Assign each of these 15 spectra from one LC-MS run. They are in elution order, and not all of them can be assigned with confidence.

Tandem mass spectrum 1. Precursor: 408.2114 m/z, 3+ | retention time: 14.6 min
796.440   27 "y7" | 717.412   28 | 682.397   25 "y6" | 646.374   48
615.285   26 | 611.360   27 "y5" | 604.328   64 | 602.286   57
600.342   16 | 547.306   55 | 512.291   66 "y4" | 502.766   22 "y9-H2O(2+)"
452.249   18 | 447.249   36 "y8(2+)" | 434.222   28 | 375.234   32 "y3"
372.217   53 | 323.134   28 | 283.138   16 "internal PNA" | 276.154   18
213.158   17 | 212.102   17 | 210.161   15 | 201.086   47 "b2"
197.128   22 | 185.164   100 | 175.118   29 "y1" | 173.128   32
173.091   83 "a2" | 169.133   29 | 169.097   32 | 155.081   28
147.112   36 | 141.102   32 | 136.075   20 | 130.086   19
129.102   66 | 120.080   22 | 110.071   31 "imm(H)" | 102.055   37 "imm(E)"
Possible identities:
- AEEPNAVHSIR | firm, 99%
Modifications: none
Error: +1.8 ppm
Intensity explained: 34%
Source protein: Inositol-1-monophosphatase (LOC116296610, A0A6P8I709)
Precursor neutral mass: 1221.612 Da
Order taken from the database: A1-E2, S9-I10

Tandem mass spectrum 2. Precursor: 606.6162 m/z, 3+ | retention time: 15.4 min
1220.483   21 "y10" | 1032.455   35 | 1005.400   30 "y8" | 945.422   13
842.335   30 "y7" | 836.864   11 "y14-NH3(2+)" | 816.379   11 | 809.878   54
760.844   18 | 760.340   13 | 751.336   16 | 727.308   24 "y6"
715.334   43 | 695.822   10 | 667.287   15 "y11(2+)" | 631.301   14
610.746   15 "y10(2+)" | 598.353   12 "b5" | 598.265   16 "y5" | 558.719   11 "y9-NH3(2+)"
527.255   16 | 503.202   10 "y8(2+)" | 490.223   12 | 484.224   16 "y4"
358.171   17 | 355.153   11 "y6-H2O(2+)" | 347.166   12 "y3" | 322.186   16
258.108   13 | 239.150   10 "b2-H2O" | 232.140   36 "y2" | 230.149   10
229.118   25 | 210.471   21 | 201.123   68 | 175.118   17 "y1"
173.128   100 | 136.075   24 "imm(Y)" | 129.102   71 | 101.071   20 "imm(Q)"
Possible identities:
- KQEVLSQYDENHDGR | firm, 99%
Modifications: none
Error: -4.0 ppm
Intensity explained: 37%
Source protein: Calbindin-32-like isoform X1 (LOC116306424, A0A6P8J2P9)
Precursor neutral mass: 1816.827 Da
Order taken from the database: K1-V4, S6-Q7

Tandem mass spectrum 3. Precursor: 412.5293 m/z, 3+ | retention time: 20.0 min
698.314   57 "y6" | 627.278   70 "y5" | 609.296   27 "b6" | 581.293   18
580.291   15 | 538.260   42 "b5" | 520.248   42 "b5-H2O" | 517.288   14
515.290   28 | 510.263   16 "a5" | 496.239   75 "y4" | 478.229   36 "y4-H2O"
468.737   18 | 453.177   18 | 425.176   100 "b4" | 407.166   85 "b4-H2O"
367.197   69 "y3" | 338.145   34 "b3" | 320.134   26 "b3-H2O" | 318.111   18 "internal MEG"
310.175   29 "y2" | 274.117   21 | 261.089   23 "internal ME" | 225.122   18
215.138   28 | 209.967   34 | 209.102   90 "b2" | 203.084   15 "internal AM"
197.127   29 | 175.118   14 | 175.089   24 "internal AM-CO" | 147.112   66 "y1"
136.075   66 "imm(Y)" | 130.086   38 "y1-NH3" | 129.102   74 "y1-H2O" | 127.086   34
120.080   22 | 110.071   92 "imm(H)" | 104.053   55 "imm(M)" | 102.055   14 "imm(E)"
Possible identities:
- HAESIAMEGYK | firm, 99%
Modifications: none
Error: +0.7 ppm
Intensity explained: 80%
Source protein: Cysteine and glycine-rich protein 1-like (LOC116306377, A0A6P8IYN5)
Precursor neutral mass: 1234.566 Da
Order taken from the database: H1-A2

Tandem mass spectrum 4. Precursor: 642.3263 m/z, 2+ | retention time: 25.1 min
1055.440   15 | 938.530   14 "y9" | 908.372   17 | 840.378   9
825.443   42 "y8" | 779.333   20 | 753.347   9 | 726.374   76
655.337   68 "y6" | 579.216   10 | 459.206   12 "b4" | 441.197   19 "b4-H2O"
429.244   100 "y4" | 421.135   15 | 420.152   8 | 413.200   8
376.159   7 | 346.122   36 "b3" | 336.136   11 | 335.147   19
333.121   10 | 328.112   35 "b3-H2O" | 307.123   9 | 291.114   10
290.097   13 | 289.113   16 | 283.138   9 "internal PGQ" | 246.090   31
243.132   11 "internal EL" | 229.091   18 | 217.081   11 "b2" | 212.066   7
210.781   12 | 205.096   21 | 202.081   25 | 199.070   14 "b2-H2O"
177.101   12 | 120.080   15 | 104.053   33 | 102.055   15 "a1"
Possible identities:
- ESELVAPEPGQK | firm, 99%
Modifications: none
Error: -1.9 ppm
Intensity explained: 46%
Source protein: Uncharacterized protein LOC116293536 (LOC116293536, A0A6P8HW66)
Precursor neutral mass: 1282.638 Da
Order taken from the database: E1-S2, V5-A6, P7-E8, P9-K12

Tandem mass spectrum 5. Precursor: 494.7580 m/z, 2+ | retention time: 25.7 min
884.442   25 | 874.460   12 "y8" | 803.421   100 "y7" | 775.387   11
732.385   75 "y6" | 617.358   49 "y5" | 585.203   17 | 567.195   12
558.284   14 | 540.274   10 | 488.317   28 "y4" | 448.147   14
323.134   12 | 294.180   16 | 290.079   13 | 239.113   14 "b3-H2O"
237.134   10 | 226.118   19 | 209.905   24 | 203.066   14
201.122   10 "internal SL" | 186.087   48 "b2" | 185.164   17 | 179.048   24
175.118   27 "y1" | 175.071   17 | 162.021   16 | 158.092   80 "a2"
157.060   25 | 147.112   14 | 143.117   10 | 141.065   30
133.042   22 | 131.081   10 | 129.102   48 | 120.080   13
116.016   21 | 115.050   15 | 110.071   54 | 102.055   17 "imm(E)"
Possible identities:
- NAADESLLR | firm, 99%
Modifications: none
Error: +3.0 ppm
Intensity explained: 46%
Precursor neutral mass: 987.501 Da
Order taken from the database: S6-L8

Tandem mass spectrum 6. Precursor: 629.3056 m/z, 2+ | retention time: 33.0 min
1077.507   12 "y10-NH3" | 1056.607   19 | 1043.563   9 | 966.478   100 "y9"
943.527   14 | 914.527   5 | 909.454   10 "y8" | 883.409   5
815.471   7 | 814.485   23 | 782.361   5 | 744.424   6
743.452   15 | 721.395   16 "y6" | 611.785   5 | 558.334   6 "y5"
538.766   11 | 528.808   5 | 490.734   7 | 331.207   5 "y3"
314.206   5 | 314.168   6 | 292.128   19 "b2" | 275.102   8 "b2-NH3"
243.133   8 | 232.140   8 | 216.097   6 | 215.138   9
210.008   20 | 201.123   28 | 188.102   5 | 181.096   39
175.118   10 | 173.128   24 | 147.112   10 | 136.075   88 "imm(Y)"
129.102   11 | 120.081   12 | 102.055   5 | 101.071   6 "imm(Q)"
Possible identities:
- YQGGMYQVAAR[+14.0157] | tentative, 45%
Precursor neutral mass: 1256.597 Da

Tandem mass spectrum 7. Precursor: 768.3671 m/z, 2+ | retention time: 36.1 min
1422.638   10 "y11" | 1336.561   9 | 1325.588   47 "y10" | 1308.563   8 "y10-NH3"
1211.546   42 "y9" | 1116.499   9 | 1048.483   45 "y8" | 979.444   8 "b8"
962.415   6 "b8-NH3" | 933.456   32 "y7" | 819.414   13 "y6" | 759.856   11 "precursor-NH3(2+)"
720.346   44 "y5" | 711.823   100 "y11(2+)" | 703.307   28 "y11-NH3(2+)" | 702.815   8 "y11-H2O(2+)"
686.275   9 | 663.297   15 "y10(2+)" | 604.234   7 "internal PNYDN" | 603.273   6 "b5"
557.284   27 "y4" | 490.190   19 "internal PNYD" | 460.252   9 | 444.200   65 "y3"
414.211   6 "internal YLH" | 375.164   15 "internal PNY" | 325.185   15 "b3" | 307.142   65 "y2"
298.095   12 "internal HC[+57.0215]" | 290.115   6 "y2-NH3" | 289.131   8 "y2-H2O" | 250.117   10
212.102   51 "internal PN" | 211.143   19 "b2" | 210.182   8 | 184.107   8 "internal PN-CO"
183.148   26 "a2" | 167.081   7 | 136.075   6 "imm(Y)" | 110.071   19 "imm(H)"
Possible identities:
- LPNYDNVYLHC[+57.0215]K | firm, 99%
Modifications: carbamidomethylation on C11
Error: -2.7 ppm
Intensity explained: 93%
Source protein: ZP domain-containing protein-like (LOC116301744, A0A6P8IIX3)
Precursor neutral mass: 1534.720 Da
Order taken from the database: C11-K12

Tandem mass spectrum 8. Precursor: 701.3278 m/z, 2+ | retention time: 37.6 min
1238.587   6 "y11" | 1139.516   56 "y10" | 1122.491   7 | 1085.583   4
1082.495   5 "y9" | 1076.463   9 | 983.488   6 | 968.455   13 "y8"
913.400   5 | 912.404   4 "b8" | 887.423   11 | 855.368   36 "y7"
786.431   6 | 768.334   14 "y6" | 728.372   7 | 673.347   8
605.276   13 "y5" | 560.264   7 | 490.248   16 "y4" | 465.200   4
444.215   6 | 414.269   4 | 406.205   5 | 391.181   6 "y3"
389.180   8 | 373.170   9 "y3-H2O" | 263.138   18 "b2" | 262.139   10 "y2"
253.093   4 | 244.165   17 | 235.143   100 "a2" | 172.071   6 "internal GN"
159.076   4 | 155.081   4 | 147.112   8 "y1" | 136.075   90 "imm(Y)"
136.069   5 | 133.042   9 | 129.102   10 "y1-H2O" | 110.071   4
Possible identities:
- YVGNLSYDVEDK | firm, 99%
Modifications: none
Error: -3.5 ppm
Intensity explained: 75%
Precursor neutral mass: 1400.641 Da
Order taken from the database: none

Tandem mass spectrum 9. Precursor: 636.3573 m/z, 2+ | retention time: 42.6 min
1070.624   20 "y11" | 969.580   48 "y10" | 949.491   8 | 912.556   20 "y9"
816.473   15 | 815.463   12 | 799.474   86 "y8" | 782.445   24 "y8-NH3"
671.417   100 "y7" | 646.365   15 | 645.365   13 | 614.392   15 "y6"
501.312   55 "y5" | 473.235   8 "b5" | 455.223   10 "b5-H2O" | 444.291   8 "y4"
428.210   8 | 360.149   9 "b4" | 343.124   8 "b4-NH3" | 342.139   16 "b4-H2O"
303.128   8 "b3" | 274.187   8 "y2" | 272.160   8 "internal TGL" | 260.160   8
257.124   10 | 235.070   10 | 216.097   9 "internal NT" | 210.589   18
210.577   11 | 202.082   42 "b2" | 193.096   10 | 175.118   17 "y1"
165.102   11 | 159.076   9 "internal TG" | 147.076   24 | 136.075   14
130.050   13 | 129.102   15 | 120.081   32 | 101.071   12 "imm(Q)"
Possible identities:
- SNTGLQGIGGIVR | firm, 99%
Modifications: none
Error: +0.5 ppm
Intensity explained: 69%
Source protein: Neurotrypsin-like (LOC116287824, A0A6P8H497)
Precursor neutral mass: 1270.700 Da
Order taken from the database: S1-N2, G10-I11

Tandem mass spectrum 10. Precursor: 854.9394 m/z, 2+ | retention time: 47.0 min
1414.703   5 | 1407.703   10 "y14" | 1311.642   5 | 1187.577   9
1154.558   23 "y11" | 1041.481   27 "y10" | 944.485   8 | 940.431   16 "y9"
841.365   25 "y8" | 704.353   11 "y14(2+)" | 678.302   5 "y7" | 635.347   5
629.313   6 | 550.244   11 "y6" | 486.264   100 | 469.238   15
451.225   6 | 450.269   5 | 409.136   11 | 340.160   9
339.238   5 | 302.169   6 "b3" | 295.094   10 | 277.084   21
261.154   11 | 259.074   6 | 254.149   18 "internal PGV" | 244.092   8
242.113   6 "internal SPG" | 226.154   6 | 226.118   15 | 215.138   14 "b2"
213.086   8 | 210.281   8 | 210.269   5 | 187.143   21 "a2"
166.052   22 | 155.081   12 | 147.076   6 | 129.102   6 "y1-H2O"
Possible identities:
- TLSPGVLTVYQGGSSDK | firm, 99%
Modifications: none
Error: -2.2 ppm
Intensity explained: 38%
Source protein: ATP synthase F(1) complex subunit delta, mitochondrial (LOC116294842, A0A6P8HT25)
Precursor neutral mass: 1707.864 Da
Order taken from the database: T1-L2, P4-V6, G12-K17

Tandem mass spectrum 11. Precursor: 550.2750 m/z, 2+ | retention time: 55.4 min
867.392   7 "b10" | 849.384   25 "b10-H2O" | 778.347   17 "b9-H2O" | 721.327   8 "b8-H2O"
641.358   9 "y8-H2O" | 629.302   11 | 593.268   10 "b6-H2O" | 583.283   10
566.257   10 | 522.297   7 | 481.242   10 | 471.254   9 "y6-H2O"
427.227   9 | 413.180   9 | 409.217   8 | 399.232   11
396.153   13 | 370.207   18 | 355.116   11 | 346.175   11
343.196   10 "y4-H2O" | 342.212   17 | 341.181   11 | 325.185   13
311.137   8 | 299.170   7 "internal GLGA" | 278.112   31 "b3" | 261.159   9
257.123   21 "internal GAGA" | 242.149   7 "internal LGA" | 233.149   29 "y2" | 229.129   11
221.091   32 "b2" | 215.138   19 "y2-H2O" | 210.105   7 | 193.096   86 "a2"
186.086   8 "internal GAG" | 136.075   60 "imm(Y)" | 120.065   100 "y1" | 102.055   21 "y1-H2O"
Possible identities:
- GYGYGLGAGALT | good, 85%
Modifications: none
Error: +0.8 ppm
Intensity explained: 71%
Source protein: Cysteine and glycine-rich protein 1-like (LOC116306377, A0A6P8IYN5)
Precursor neutral mass: 1098.535 Da
Order taken from the database: G1-Y2, Y4-A10

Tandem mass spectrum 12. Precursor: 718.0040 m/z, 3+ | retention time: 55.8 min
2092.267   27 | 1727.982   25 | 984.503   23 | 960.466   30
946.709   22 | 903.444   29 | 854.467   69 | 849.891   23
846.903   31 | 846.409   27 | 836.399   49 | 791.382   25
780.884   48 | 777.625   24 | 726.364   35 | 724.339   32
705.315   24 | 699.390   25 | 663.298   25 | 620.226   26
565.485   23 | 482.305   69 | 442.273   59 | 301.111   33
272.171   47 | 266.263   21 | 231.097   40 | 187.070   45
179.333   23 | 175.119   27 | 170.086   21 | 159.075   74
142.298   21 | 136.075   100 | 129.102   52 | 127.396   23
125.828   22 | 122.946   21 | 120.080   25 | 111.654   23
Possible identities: unassigned
Precursor neutral mass: 2150.990 Da

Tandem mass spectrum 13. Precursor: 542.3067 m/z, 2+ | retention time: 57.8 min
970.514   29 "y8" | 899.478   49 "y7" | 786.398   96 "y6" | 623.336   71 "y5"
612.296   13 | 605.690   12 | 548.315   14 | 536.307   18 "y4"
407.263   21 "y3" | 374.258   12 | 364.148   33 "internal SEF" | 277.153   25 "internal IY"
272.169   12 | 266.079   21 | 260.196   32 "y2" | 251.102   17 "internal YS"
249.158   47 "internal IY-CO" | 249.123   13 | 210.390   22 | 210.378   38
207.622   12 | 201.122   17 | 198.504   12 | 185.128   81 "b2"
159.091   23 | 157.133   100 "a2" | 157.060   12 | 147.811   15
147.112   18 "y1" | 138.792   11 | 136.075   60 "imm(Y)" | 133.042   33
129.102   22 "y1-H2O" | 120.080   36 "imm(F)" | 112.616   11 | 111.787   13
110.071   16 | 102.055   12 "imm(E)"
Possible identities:
- LAIYSEFLK | firm, 99%
Modifications: none
Error: -2.2 ppm
Intensity explained: 70%
Source protein: Myosin-2 essential light chain-like (LOC116306524, A0A6P8J4P7)
Precursor neutral mass: 1082.599 Da
Order taken from the database: none

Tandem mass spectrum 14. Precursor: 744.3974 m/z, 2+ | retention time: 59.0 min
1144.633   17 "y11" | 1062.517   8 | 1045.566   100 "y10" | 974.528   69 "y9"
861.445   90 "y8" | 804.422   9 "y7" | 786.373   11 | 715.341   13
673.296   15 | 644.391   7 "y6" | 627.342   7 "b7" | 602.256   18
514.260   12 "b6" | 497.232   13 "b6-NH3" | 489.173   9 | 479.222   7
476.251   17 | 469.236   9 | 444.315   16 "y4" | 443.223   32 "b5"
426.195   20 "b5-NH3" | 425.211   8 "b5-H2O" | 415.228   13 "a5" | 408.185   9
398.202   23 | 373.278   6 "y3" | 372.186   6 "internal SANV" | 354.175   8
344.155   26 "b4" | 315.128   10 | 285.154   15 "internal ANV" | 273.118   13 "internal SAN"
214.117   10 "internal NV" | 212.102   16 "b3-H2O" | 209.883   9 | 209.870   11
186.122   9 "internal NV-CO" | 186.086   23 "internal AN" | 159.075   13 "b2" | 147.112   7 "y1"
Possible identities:
- ASANVAIGC[+57.0215]AEALLK | fair, 75%
Precursor neutral mass: 1486.780 Da

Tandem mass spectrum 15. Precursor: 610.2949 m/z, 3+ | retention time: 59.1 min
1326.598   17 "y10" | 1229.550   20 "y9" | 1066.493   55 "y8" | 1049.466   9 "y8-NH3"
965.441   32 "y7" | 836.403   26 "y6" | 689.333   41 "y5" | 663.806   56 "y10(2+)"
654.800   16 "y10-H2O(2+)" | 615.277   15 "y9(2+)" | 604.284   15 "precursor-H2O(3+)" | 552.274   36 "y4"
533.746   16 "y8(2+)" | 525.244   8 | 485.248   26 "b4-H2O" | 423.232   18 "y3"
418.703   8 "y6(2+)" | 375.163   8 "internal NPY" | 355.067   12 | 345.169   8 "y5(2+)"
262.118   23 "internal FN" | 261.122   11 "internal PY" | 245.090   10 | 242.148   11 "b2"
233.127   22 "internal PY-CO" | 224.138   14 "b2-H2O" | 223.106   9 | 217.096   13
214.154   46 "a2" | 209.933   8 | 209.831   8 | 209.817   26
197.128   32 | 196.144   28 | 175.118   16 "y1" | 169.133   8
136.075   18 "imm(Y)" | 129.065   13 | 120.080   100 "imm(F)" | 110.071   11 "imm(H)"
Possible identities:
- QIFNPYTEFHEFTR | firm, 99%
Modifications: none
Error: +2.6 ppm
Intensity explained: 80%
Source protein: EF-hand domain-containing protein D2-like (LOC116296524, A0A6P8HVH6)
Precursor neutral mass: 1827.863 Da
Order taken from the database: Q1-I2, F3-N4, F12-T13

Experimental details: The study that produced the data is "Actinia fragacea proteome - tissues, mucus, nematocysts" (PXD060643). The sample under study is from Actinia fragacea. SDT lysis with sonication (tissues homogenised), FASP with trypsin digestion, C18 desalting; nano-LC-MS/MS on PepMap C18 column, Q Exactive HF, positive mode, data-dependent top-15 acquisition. Conditions of this sample: extract: SDT buffer protein extract, trypsin digest. The peptides result from digestion with trypsin. Source instrument: Q Exactive HF.